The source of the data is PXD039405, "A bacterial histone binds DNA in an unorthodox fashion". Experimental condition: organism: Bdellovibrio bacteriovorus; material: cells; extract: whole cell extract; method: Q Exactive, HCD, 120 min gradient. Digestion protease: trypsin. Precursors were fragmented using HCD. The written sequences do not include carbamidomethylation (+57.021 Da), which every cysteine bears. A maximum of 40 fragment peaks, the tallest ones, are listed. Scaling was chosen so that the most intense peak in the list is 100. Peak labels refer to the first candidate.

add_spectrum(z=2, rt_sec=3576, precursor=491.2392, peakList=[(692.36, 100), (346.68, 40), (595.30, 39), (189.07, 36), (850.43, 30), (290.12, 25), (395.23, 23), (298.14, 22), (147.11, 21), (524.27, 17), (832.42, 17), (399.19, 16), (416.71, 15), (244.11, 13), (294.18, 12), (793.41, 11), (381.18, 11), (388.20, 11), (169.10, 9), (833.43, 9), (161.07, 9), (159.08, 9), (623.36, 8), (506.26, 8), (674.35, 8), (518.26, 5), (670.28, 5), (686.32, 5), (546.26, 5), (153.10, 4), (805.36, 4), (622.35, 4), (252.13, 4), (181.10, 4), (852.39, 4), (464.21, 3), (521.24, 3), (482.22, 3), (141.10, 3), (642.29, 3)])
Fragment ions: 141.10 int(PA-CO); 147.11 y(1); 159.08 int(GT); 161.07 a(2); 169.10 int(PA); 189.07 b(2); 290.12 b(3); 294.18 y(2); 298.14 int(PAE); 346.68 y(6)^2; 388.20 y(7)-H2O^2; 395.23 y(3); 399.19 int(TPAE); 416.71 y(8)-H2O^2; 506.26 y(4)-H2O; 524.27 y(4); 546.26 int(PAETF); 595.30 y(5); 670.28 b(7)-H2O; 674.35 y(6)-H2O; 692.36 y(6); 793.41 y(7); 832.42 y(8)-H2O; 850.43 y(8)
Ranking: {"MGTPAETFK": "99%"}
PTMs: none | Explained intensity: 85% | Species: Bdellovibrio bacteriovorus | Observed mass: 980.464 Da | Residues the ladder does not order: none